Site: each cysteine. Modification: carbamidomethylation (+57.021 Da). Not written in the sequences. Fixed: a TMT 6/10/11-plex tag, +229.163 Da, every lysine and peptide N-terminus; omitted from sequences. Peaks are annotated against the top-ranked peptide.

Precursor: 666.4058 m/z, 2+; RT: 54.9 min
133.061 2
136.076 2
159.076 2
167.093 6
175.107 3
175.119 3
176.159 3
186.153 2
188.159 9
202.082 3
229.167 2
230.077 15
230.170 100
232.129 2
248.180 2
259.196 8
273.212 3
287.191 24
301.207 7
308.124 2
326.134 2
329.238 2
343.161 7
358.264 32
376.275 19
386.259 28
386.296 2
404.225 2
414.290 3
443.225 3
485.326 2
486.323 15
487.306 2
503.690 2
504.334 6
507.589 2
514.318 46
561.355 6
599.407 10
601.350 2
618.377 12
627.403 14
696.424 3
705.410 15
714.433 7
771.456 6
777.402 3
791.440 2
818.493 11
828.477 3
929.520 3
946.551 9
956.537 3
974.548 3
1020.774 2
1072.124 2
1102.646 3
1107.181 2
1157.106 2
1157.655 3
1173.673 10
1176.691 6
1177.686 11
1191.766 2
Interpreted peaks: {"int(SGG)": 202.082, "cleaved tag": 230.170, "a1": 259.196, "b1": 287.191, "a2": 358.264, "y1": 376.275, "b2": 386.259, "a3": 486.323, "y2-NH3": 487.306, "y2": 504.334, "b3": 514.318, "y3": 561.355, "a4": 599.407, "y4-NH3": 601.350, "y4": 618.377, "b4": 627.403, "b5-H2O": 696.424, "y5": 705.410, "b5": 714.433, "b6": 771.456, "y6": 818.493, "b7": 828.477, "y7-NH3": 929.520, "y7": 946.551, "b8": 956.537}
Candidate: GVQLSGGQK
Match probability: 50%
Other candidates: GVQISGGQK (50%)
Observed mass: 1330.797 Da

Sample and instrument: Digest: trypsin. The spectra come from Q Exactive, and fragmentation was by HCD.